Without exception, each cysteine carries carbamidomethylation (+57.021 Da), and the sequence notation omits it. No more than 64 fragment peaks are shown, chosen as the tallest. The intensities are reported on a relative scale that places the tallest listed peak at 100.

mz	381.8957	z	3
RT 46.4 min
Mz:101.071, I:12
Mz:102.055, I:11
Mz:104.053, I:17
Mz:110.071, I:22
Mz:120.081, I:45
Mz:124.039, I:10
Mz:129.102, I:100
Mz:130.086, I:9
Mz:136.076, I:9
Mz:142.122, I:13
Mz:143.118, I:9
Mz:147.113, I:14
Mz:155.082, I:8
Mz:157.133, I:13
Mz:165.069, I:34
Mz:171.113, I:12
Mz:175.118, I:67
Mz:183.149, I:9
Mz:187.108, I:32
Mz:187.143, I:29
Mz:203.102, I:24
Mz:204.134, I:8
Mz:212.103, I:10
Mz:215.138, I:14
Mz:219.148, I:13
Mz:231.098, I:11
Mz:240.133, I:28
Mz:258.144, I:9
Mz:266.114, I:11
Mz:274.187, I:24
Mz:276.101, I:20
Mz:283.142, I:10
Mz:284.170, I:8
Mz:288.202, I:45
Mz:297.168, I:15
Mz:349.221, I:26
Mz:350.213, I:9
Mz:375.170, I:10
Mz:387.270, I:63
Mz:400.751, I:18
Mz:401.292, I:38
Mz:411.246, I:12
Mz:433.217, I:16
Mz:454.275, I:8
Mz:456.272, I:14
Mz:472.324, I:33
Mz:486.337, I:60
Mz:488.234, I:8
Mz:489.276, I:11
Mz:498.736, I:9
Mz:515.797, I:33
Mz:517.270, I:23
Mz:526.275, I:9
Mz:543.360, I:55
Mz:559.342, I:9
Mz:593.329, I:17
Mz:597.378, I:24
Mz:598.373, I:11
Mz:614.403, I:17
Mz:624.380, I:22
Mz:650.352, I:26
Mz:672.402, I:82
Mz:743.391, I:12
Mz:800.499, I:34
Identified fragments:
  102.055 imm E
  175.118 y1
  187.143 a2
  215.138 b2
  288.202 y2
  400.751 y7^2
  456.272 y8-18^2
  472.324 y4
  488.234 int TEKE
  515.797 y9^2
  543.360 y5
  672.402 y6
  743.391 b7
  800.499 y7
Top hit: LTEKEAAIIR
Probability correct: 99%
Theoretical neutral mass: 1142.6659 Da | Explained intensity: 32% | Backbone bonds with an ion: 9 of 9

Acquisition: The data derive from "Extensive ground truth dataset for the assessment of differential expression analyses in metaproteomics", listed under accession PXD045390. Protease for the digest: trypsin. Instrument = Orbitrap Exploris 480; fragmentation = HCD.